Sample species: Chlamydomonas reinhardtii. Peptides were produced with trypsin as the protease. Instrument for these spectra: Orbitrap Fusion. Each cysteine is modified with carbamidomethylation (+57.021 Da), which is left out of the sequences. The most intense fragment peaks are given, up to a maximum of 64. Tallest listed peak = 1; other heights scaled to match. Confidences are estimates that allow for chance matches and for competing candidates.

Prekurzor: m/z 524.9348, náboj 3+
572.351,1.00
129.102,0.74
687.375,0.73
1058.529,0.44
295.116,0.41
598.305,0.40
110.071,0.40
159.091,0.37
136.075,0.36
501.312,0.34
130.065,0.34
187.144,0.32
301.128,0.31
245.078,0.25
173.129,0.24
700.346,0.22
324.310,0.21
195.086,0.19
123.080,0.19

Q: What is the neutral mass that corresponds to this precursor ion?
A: Mass (neutral) 1571.783 Da, computed as (m/z − 1.00728) × 3.

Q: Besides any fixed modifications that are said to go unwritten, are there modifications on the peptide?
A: No reportable modification.

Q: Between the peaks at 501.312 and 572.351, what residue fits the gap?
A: Subtraction gives 71.039, which matches the residue mass of alanine (A) (71.037).

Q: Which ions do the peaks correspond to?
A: 501.312 -> y4+; 572.351 -> y5+; 687.375 -> y6+; 1058.529 -> y9+; 598.305 -> y10++; 700.346 -> b6+; 129.102 -> y1-H2O+; 187.144 -> a2+; 195.086 -> internal HG; 301.128 -> internal YH; 110.071 -> Imm-H; 136.075 -> Imm-Y; 159.091 -> Imm-W

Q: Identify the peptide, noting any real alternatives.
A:
- LTYHGQWDATRPK - 0.99

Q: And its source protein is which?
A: Thioredoxin domain-containing protein (CHLRE_17g715500v5, A8JDA2), residues 166 to 178.

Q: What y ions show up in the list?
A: y4, y5, y6, y9 and y10.

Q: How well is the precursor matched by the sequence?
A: Error in ppm: -1.2 (calculated m/z 524.9354).